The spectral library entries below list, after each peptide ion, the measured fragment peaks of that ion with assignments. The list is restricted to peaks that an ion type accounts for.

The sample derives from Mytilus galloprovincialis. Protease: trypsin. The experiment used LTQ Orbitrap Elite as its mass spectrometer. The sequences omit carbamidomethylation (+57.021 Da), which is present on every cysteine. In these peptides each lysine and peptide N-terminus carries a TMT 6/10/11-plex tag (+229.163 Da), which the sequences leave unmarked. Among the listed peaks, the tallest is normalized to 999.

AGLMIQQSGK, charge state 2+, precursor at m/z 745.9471
(101.071 24) Imm-Q
(104.053 27) Imm-M
(230.172 999) cleaved tag
(273.214 177) a1+
(301.209 197) b1+
(302.155 45) GLM internal
(330.236 55) a2+
(358.231 367) b2+
(370.211 12) IQQ internal
(373.193 31) MIQ internal
(376.278 101) y1+
(401.180 17) QQSG internal
(415.241 12) GLMI internal
(433.300 161) y2+
(443.321 329) a3+
(471.316 624) b3+
(502.321 14) y3-H2O+
(520.333 244) y3+
(574.363 190) a4+
(602.358 714) b4+
(630.382 14) y4-H2O+
(631.365 69) y4-NH3+
(648.392 228) y4+
(687.448 136) a5+
(715.443 244) b5+
(758.440 21) y5-H2O+
(759.426 96) y5-NH3+
(776.452 202) y5+
(815.505 46) a6+
(843.501 211) b6+
(871.522 11) y6-H2O+
(889.538 116) y6+
(943.565 47) a7+
(971.562 90) b7+
(1002.566 13) y7-H2O+
(1020.581 90) y7+
(1058.588 26) b8+
(1190.680 60) y9+
(1490.884 138) precursor+
Match confidence: confident, 99%

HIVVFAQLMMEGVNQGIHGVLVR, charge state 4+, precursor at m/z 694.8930
(101.071 135) Imm-Q
(104.053 109) Imm-M
(110.072 208) Imm-H
(120.081 517) Imm-F
(175.120 173) y1+
(195.089 73) HG internal
(200.105 126) AQ internal
(214.156 59) QL-CO internal
(217.138 80) LM-CO internal
(219.113 43) FA internal
(230.171 171) cleaved tag
(233.097 87) ME-CO internal
(235.095 148) MM-CO internal
(242.152 80) QL internal
(245.134 72) LM internal
(261.092 79) ME internal
(263.090 38) MM internal
(313.189 42) AQL internal
(318.112 162) MEG internal
(339.732 47) b4++
(367.231 738) b1+
(387.274 118) y3+
(480.316 628) b2+
(543.366 193) y5+
(579.385 999) b3+
(678.454 899) b4+
(680.423 426) y6+
(793.505 97) y7+
(825.527 355) b5+
(850.528 418) y8+
(896.563 278) b6+
(978.586 155) y9+
(1024.617 117) b7+
(1092.633 186) y10+
(1248.722 180) y12+
(1377.754 99) y13+
(1508.806 88) y14+
Match confidence: confident, 99%